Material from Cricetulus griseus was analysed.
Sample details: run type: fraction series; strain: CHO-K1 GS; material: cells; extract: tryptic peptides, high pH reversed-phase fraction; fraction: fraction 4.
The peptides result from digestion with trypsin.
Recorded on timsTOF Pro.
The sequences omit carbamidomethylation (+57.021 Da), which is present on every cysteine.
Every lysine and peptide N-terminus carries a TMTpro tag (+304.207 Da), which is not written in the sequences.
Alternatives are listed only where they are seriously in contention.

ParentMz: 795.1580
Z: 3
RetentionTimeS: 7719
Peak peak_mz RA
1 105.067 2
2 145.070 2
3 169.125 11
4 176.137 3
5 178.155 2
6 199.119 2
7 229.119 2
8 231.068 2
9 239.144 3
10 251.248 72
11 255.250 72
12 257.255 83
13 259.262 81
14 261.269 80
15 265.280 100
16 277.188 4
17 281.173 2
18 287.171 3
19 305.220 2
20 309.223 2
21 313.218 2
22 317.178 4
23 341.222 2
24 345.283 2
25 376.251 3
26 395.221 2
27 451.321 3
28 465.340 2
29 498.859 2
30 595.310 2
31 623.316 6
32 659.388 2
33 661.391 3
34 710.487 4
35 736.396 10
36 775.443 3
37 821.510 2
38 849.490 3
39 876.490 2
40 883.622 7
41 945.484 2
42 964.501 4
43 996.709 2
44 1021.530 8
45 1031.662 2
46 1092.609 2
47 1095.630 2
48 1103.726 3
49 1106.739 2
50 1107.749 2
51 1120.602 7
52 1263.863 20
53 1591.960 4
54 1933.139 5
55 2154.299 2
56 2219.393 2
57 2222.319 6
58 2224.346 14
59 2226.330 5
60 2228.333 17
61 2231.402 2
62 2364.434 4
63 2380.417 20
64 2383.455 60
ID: ASCLLDGVPVALKK, 90%
Modifications: only the fixed ones | Elemental formula: C89[13C]21H190N20[15N]6O28S | Monoisotopic mass: 2382.4490 Da | Precursor mass error: +1.3 ppm | Explained intensity: 19% | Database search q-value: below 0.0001
Ion assignments:
b1: 376.251
y1: 451.321
y3++: 498.859
a3: 595.310
b3: 623.316
y8++: 710.487
b4: 736.396
b5: 849.490
y2: 883.622
b6: 964.501
y3: 996.709
b7: 1021.530
a8: 1092.609
b8: 1120.602
y6: 1263.863
b13: 1933.139
precursor: 2383.455